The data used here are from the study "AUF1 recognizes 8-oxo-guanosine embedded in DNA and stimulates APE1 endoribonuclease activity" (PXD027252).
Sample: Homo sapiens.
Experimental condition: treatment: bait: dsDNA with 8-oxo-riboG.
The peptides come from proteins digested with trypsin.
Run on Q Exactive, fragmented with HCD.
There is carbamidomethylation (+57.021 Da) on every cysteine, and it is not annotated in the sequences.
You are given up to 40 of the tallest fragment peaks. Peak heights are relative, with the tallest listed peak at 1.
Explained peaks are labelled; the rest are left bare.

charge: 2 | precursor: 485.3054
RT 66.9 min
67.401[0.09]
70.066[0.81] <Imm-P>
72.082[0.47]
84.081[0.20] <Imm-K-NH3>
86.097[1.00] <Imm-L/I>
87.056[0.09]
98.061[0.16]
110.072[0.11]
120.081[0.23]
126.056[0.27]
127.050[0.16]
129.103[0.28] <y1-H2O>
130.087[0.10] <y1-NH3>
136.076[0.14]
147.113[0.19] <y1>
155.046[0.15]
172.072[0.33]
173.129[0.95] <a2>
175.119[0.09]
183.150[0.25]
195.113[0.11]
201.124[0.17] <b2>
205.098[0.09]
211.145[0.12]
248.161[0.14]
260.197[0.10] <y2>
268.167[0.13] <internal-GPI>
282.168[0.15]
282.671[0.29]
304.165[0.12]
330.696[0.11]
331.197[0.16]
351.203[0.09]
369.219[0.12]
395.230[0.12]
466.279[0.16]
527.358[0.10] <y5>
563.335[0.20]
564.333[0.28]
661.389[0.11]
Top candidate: SIIEGPIIK - confident, 98%
Modifications: none
Formula: C45H80N10O13
Calculated mass: 968.5906 Da
Precursor error: +5.8 ppm
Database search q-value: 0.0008
Neutral mass: 968.596 Da
Order taken from the database: S1-I2, I3-E4, G5-I7